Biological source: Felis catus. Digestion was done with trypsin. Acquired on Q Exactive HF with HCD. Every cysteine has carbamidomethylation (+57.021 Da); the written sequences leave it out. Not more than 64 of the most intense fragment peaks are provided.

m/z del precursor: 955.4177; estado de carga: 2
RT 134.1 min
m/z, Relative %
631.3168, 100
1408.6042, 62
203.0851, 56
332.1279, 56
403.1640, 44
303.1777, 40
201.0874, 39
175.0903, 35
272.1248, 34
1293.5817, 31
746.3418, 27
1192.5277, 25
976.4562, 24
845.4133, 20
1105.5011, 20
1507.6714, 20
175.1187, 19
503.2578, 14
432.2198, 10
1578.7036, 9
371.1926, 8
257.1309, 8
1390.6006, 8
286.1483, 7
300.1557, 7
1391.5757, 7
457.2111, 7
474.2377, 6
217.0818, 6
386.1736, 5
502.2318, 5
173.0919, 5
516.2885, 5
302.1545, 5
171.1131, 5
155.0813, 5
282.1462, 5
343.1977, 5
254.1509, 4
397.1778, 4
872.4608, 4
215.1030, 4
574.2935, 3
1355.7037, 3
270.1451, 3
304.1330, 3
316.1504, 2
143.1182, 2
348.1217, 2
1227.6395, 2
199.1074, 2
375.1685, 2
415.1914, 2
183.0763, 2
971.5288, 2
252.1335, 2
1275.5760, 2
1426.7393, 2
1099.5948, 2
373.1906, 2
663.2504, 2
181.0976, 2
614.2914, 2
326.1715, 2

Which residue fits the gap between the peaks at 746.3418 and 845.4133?
A difference of 99.0715 is observed; it matches valine (V), residue mass 99.0684.

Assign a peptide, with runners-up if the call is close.
MAEAVDTSEMVN[Deamidated]GAAEQR (very high)

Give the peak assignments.
y1 175.1187, y2 303.1777, y3 432.2198, y4 503.2578, y5 574.2935, y6 631.3168, y7 746.3418, y8 845.4133, y9 976.4562, y10 1105.5011, y11 1192.5277, y12 1293.5817, y13 1408.6042, y14 1507.6714, y15 1578.7036, b2 203.0851, b3 332.1279, b4 403.1640, b5 502.2318, y2-17 286.1483, y3-17 415.1914, y6-17 614.2914, y12-18 1275.5760, y13-18 1390.6006, y13-17 1391.5757, a2 175.0903, a3 304.1330, a4 375.1685, a5 474.2377, internal AV-28 143.1182, internal AV 171.1131, internal AE-28 173.0919, internal AE-18 183.0763, internal AE 201.0874, internal VD 215.1030, internal DT 217.0818, internal AEA 272.1248, internal EAV-18 282.1462, internal EAV 300.1557, internal VDT 316.1504, internal SEM 348.1217, internal AEAV 371.1926

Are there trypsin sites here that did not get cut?
Zero missed sites.

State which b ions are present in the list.
b2, b3, b4 and b5.